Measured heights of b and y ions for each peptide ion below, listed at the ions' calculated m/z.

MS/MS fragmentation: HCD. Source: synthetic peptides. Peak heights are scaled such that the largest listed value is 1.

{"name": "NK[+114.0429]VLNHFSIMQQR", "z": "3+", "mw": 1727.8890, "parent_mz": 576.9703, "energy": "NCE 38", "data": [[175.119,0.180,"y1"],[303.178,0.050,"y2"],[357.188,0.100,"b2"],[431.236,0.120,"y3"],[456.257,0.060,"b3"],[484.259,0.020,"b7 2+"],[523.764,0.150,"y8 2+"],[562.277,0.340,"y4"],[569.341,0.040,"b4"],[580.785,0.080,"y9 2+"],[637.327,0.090,"y10 2+"],[675.361,0.270,"y5"],[686.861,0.120,"y11 2+"],[762.393,1.000,"y6"],[807.930,0.050,"y12 2+"],[820.442,0.040,"b6"],[909.461,0.650,"y7"],[1046.520,0.120,"y8"],[1160.563,0.070,"y9"],[1273.647,0.030,"y10"]]}

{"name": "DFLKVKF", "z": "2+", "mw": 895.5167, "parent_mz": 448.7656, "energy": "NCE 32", "data": [[166.086,1.000,"y1"],[263.103,0.676,"b2"],[294.181,0.729,"y2"],[317.718,0.081,"y5 2+"],[376.187,0.135,"b3"],[391.252,0.189,"y6 2+"],[393.250,0.297,"y3"],[521.345,0.514,"y4"],[603.350,0.297,"b5"],[634.429,0.729,"y5"]]}

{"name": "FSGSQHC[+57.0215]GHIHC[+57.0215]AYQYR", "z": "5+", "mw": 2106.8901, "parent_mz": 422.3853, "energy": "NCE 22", "data": [[175.119,0.130,"y1"],[233.624,0.030,"y3 2+"],[235.108,0.200,"b2"],[292.129,0.030,"b3"],[315.156,0.050,"y4 2+"],[333.468,0.020,"b9 3+"],[338.182,0.910,"y2"],[416.849,0.080,"b11 3+"],[430.690,0.050,"y6 2+"],[466.241,1.000,"y3"],[470.193,0.600,"b12 3+"],[488.880,0.030,"y11 3+"],[493.872,0.590,"b13 3+"],[499.219,0.040,"y7 2+"],[499.698,0.020,"b9 2+"],[507.220,0.020,"b5"],[534.566,0.110,"y12 3+"],[548.226,0.060,"b14 3+"],[555.761,0.030,"y8 2+"],[577.253,0.050,"y13 3+"],[606.263,0.120,"y14 3+"],[624.770,0.160,"b11 2+"],[625.271,0.210,"y15 3+"],[629.304,0.270,"y4"],[700.341,0.050,"y5"],[704.785,0.160,"b12 2+"],[740.304,0.240,"b13 2+"],[860.372,0.020,"y6"],[1111.474,0.020,"b10"]]}

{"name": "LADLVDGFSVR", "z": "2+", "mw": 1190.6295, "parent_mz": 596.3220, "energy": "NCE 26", "data": [[175.119,0.060,"y1"],[185.128,0.470,"b2"],[274.187,0.030,"y2"],[300.155,1.000,"b3"],[361.219,0.120,"y3"],[390.206,0.020,"y7 2+"],[413.239,0.380,"b4"],[446.748,0.020,"y8 2+"],[504.261,0.040,"y9 2+"],[508.288,0.060,"y4"],[512.308,0.190,"b5"],[539.780,0.020,"y10 2+"],[565.309,0.340,"y5"],[627.335,0.050,"b6"],[680.336,0.980,"y6"],[779.405,0.680,"y7"],[831.425,0.010,"b8"],[892.489,0.160,"y8"],[1007.516,0.470,"y9"],[1078.553,0.110,"y10"]]}

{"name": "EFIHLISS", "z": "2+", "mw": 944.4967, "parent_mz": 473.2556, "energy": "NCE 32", "data": [[106.050,0.781,"y1"],[193.082,1.000,"y2"],[277.118,0.062,"b2"],[390.202,0.031,"b3"],[527.261,0.562,"b4"],[556.309,0.047,"y5"],[640.345,0.547,"b5"],[669.393,0.047,"y6"],[753.429,0.125,"b6"],[840.461,0.031,"b7"]]}

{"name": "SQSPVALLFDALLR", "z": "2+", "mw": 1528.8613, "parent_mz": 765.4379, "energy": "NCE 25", "data": [[175.119,0.060,"y1"],[216.098,0.630,"b2"],[288.203,0.080,"y2"],[303.130,0.400,"b3"],[400.183,0.020,"b4"],[401.287,0.030,"y3"],[472.324,0.100,"y4"],[499.251,0.060,"b5"],[570.288,0.090,"b6"],[587.351,0.170,"y5"],[614.377,0.900,"y11 2+"],[657.893,0.500,"y12 2+"],[683.372,0.120,"b7"],[734.420,0.590,"y6"],[796.456,0.080,"b8"],[847.504,0.670,"y7"],[943.525,0.020,"b9"],[960.588,0.470,"y8"],[1031.625,0.530,"y9"],[1130.693,0.120,"y10"],[1227.746,1.000,"y11"],[1314.778,0.660,"y12"]]}

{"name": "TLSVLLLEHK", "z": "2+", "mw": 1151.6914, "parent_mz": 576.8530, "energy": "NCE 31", "data": [[147.113,0.050,"y1"],[215.139,0.520,"b2"],[284.172,0.390,"y2"],[302.171,0.180,"b3"],[376.737,0.060,"y6 2+"],[401.239,0.040,"b4"],[413.214,0.130,"y3"],[426.271,0.020,"y7 2+"],[469.787,0.150,"y8 2+"],[514.324,0.020,"b5"],[526.298,0.210,"y4"],[627.408,0.010,"b6"],[639.382,0.320,"y5"],[752.466,0.470,"y6"],[851.535,0.180,"y7"],[938.567,1.000,"y8"],[1051.651,0.020,"y9"]]}

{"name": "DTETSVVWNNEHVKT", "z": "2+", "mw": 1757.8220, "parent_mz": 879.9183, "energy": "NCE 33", "data": [[217.082,0.370,"b2"],[248.160,0.390,"y2"],[346.124,0.330,"b3"],[347.229,0.090,"y3"],[447.172,0.280,"b4"],[484.288,0.350,"y4"],[534.204,0.110,"b5"],[563.786,0.050,"y9 2+"],[613.330,0.110,"y5"],[633.273,0.110,"b6"],[656.836,0.040,"y11 2+"],[707.360,0.050,"y12 2+"],[727.373,0.160,"y6"],[732.341,0.080,"b7"],[841.416,0.420,"y7"],[918.420,0.030,"b8"],[1027.496,1.000,"y8"],[1032.463,0.010,"b9"],[1126.564,0.770,"y9"],[1225.632,0.210,"y10"],[1312.664,0.230,"y11"],[1412.608,0.020,"b12"],[1413.712,0.070,"y12"]]}